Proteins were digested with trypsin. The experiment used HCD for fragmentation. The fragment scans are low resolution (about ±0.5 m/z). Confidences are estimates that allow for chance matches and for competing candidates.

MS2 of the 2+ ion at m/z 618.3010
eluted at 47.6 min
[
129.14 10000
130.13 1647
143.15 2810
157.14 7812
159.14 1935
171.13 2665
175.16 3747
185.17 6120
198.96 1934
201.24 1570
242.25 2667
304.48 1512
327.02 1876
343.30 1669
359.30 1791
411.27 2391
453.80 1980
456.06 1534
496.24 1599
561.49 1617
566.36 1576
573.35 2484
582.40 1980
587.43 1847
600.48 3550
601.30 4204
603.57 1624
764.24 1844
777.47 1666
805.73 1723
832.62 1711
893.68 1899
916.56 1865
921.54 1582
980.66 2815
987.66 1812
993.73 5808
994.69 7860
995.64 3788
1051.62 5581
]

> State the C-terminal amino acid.
R (arginine).

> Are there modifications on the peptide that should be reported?
Yes - oxidation on M7.

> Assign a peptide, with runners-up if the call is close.
AIASEVM[Oxidation]DEVR [0.99]

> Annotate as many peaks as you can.
157.14 (a2) | 175.16 (y1) | 185.17 (b2) | 343.30 (b4) | 764.24 (y6) | 893.68 (y7) | 980.66 (y8) | 1051.62 (y9)

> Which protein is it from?
Tryptophan--tRNA ligase (trpS, Q9RWV7), residues 312 to 322.

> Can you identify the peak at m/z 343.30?
m/z 343.30, ion b4, the first 4 residues (AIAS), charge 1+.